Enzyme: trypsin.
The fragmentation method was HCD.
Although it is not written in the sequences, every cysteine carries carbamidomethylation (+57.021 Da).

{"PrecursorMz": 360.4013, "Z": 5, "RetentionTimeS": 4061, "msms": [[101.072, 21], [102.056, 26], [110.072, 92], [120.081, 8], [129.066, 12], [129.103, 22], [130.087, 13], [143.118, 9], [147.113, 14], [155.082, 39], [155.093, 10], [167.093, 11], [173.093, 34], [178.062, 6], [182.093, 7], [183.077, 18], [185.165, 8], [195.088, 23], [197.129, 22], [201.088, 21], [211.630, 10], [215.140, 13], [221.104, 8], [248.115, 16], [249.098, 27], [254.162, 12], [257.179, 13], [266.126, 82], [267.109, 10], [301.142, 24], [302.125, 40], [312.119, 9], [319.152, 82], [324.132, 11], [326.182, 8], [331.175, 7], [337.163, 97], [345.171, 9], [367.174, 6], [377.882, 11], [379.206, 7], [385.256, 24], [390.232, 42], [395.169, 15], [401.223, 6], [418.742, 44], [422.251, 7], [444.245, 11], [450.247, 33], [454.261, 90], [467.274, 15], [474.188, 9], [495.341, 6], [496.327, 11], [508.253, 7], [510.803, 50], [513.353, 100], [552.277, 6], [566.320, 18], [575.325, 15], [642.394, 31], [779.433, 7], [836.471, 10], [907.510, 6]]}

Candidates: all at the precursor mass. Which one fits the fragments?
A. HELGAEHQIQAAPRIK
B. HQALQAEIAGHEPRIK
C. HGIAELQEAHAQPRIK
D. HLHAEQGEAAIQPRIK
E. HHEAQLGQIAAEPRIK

B = HQALQAEIAGHEPRIK.

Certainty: secure, 99%
Fragment assignments: imm(Q) at 101.072; imm(E) at 102.056; imm(H) at 110.072; internal-AG at 129.066; y1-H2O at 129.103; y1-NH3 at 130.087; y1 at 147.113; internal-GH-CO at 167.093; internal-AE-CO at 173.093; internal-AE-H2O at 183.077; internal-GH at 195.088; internal-AE at 201.088; b2-H2O at 248.115; b2-NH3 at 249.098; internal-PR at 254.162; y4++ at 257.179; b2 at 266.126; internal-HE at 267.109; b3-H2O at 319.152; internal-GHE at 324.132; b3 at 337.163; y6++ at 390.232; internal-AGHE at 395.169; y7++ at 418.742; a4 at 422.251; b4 at 450.247; y8++ at 454.261; y4-H2O at 495.341; y4-NH3 at 496.327; y9++ at 510.803; y4 at 513.353; y10-H2O++ at 566.320; y10++ at 575.325; y5 at 642.394; y7 at 836.471; y8 at 907.510